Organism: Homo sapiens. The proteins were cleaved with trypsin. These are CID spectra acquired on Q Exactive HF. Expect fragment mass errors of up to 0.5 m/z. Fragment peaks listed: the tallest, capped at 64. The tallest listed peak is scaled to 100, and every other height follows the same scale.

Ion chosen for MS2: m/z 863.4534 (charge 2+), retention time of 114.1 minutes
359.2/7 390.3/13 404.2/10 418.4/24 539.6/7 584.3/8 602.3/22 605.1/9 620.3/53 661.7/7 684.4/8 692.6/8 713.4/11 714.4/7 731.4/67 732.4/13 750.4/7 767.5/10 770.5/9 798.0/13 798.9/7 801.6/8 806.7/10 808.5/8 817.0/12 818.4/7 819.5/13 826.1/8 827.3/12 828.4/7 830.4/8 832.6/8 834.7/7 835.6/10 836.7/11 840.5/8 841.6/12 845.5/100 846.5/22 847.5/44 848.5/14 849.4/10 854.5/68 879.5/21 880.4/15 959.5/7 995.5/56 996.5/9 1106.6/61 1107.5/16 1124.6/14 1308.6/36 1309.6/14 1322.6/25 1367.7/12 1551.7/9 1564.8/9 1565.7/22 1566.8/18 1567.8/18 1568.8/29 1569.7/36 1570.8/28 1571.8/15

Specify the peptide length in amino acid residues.
Its length is 12 residues.

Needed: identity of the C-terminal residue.
Residue: arginine (R).

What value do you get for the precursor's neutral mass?
(m/z − 1.00728) × 2 = 1724.892 Da.

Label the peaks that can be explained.
359.2: y3
390.3: a1
418.4: b1
584.3: y5-H2O
602.3: y5 or b3-H2O
620.3: b3
713.4: y6-H2O
731.4: y6
732.4: y6 M+1
750.4: b4-NH3
767.5: b4
854.5: parent-H2O²⁺
959.5: y8
995.5: b6
996.5: b6 M+1
1106.6: y9
1107.5: y9 M+1
1124.6: b7
1308.6: y11
1309.6: y11 M+1
1367.7: b9
1551.7: b11

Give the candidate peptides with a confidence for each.
[+304.2071]-ISDFLDENEALR - high

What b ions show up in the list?
b1, b3, b4, b6, b7, b9 and b11.